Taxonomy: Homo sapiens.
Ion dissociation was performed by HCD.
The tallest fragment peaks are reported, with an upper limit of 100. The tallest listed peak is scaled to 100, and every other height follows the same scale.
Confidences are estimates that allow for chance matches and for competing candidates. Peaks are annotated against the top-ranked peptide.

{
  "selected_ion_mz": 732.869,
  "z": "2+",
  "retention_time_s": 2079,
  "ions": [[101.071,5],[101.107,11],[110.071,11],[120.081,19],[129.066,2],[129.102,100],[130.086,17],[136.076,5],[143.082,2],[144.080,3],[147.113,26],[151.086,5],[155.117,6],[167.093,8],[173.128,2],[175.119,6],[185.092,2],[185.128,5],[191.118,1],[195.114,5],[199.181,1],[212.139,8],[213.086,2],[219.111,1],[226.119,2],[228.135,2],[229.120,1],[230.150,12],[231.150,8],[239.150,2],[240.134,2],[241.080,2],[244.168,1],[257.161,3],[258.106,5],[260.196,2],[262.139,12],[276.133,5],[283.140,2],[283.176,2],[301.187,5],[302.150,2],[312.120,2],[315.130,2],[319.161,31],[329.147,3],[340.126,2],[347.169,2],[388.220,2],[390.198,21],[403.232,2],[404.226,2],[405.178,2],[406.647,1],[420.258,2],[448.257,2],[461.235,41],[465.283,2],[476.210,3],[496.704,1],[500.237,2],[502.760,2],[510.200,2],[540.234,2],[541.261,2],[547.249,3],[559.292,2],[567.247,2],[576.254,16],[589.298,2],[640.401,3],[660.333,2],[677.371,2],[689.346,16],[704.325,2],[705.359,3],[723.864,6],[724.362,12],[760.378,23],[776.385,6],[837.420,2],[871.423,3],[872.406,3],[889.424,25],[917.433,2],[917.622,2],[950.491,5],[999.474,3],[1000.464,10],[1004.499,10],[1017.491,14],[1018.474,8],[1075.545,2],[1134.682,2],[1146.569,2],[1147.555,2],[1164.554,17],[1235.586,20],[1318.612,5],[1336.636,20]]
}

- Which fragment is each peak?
  147.11 y1; 262.14 y2; 319.16 y3; 390.20 y4; 461.24 y5; 576.25 y6; 689.35 y7; 760.38 y8; 889.42 y9; 1017.49 y10; 1164.55 y11; 1235.59 y12; 1336.64 y13; 230.15 b2; 301.19 b3; 448.26 b4; 705.36 b6; 776.39 b7; 1004.50 b9; 502.76 b9^2; 1075.55 b10; 1146.57 b11; 1318.61 b13; 129.10 y1-H2O; 130.09 y1-NH3; 871.42 y9-H2O; 872.41 y9-NH3; 999.47 y10-H2O; 1000.46 y10-NH3; 500.24 y10-H2O^2; 212.14 b2-H2O; 283.18 b3-H2O; 559.29 b5-NH3; 101.11 a1; 420.26 a4; 723.86 precursor-H2O^2; 724.36 precursor-NH3^2; 129.07 internal-AG; 143.08 internal-AA; 185.13 internal-AL; 191.12 internal-AF-CO; 219.11 internal-AF; 229.12 internal-LD; 258.11 internal-QE; 276.13 internal-FQ; 315.13 internal-DAAG; 329.15 internal-QEA; 347.17 internal-AFQ; 405.18 internal-FQE; 476.21 internal-AFQE; 101.07 imm. Q; 120.08 imm. F

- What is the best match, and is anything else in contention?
  1) KTAFQEALDAAGDK: high